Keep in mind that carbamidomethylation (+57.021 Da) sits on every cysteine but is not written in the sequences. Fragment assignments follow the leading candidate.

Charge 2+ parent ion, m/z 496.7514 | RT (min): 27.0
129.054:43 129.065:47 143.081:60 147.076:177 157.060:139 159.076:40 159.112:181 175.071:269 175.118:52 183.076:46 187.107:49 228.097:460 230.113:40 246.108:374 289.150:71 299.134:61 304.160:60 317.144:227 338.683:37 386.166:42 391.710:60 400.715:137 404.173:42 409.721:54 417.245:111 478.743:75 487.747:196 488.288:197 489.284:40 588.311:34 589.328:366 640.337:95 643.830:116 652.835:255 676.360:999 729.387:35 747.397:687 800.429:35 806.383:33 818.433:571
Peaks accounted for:
- y1, 175.118
- y2, 304.160
- y3, 417.245
- y5, 589.328
- y6, 676.360
- y6 2+, 338.683
- y7, 747.397
- y8, 818.433
- y8 2+, 409.721
- b2, 175.071
- b3, 246.108
- b4, 317.144
- b5, 404.173
- y7-H2O, 729.387
- y8-H2O, 800.429
- y8-H2O 2+, 400.715
- b2-H2O, 157.060
- b3-H2O, 228.097
- b4-H2O, 299.134
- b5-H2O, 386.166
- a2, 147.076
- a4, 289.150
- precursor-H2O 2+, 487.747
- int(AA), 143.081
- int(SA), 159.076
- int(SAA), 230.113
Likeliest peptide: SSAASTALER
Confidence in the match: 99%
Molecular formula: C39H69N13O17; Calculated monoisotopic mass: 991.4934 Da; Error: -5.2 ppm; Matched intensity: 81%; Bonds covered: 7 of 9; Neutral mass: 991.488 Da; Stretches of unproven order: T6-A7

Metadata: The origin of the sample is Homo sapiens. The technique used to fragment the peptides was HCD.